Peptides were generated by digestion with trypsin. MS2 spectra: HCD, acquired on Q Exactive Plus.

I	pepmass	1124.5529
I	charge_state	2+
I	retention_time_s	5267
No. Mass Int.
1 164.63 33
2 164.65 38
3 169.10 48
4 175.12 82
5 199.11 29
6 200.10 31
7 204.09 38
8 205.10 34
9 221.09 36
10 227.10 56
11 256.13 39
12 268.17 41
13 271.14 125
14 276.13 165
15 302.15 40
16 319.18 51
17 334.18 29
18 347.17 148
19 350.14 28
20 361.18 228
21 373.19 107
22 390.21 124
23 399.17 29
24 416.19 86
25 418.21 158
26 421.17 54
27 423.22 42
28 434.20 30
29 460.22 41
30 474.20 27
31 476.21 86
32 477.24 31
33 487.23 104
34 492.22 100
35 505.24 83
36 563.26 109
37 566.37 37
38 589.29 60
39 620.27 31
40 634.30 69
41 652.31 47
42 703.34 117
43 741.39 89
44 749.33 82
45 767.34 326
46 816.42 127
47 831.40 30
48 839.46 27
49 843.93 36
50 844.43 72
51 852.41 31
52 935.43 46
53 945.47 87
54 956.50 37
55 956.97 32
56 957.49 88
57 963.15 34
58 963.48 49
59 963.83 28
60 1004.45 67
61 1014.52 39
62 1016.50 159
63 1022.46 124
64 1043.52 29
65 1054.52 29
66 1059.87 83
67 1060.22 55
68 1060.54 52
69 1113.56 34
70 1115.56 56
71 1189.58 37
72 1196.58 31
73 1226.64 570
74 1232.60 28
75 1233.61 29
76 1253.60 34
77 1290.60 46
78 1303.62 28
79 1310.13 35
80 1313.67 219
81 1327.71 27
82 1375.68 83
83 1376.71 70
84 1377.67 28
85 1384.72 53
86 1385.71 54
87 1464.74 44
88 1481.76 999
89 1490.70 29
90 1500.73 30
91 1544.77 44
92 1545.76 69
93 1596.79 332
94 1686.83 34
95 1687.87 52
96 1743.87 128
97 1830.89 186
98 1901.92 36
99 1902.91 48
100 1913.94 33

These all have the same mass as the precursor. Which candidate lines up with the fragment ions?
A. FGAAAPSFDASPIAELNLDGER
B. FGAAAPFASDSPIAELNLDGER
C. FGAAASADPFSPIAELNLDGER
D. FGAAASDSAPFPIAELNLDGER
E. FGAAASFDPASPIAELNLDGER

FGAAASFDPASPIAELNLDGER, candidate E.

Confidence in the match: firm
Peak labels:
1481.76 → y14
1226.64 → y11
1596.79 → y15
767.34 → b8
361.18 → y3
1313.67 → y12
1830.89 → y17
276.13 → b3
1016.50 → y9
418.21 → b5
347.17 → b4
1743.87 → y16
816.42 → y7
271.14 → GAAA internal
1022.46 → b11
390.21 → a5
703.34 → y6
487.23 → b6-H2O
741.39 → y14++
945.47 → y8
476.21 → y4
505.24 → b6
175.12 → y1
749.33 → b8-H2O
1545.76 → b16
634.30 → b7-H2O
1004.45 → b11-H2O
589.29 → y5
421.17 → ASFD internal
1384.72 → y13
319.18 → a4
1902.91 → y18 13C
169.10 → PA internal
652.31 → b7
935.43 → b10
1464.74 → y14-NH3
256.13 → PAS internal
1901.92 → y18
205.10 → b2
200.10 → GAA internal
477.24 → a6
1233.61 → b13 13C
350.14 → SFD internal
1232.60 → b13
1303.62 → b14